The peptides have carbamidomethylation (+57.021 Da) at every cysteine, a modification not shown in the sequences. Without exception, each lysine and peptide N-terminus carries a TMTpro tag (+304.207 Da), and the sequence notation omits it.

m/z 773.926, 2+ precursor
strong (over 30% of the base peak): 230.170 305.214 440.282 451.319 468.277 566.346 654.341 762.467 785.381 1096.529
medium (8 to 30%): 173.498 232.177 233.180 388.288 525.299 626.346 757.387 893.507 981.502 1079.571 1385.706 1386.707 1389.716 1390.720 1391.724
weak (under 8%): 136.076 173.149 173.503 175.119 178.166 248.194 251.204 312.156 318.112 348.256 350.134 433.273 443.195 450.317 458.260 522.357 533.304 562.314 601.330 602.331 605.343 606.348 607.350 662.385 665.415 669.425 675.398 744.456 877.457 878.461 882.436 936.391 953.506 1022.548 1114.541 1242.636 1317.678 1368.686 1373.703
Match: YGEMPVDK (prob. 0.99)
Modified residues: only the fixed ones
Matched intensity: 69%
Bond coverage: 7 of 7
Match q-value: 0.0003
Source protein: Scaffold protein ILK (Ilk, Q99J82)
Measured neutral mass: 1545.837 Da
Order taken from the database: none
What each peak is:
y1: 451.319
y2: 566.346
y3: 665.415
y4: 762.467
y5: 893.507
y6: 1022.548
y7: 1079.571
b1: 468.277
b2: 525.299
b3: 654.341
b4: 785.381
b5: 882.436
b6: 981.502
b7: 1096.529
y4-H2O: 744.456
a1: 440.282
a3: 626.346
a4: 757.387
a6: 953.506
internal PVD: 312.156
internal GEM: 318.112
internal MPVD: 443.195
Y immonium: 136.076
whole tag: 305.214

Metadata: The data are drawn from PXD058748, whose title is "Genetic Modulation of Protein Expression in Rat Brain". The sample is from Rattus norvegicus. The sample: material: whole brain. Proteins were cut into peptides with trypsin. The measurements used Orbitrap Fusion as the mass spectrometer and HCD for fragmentation.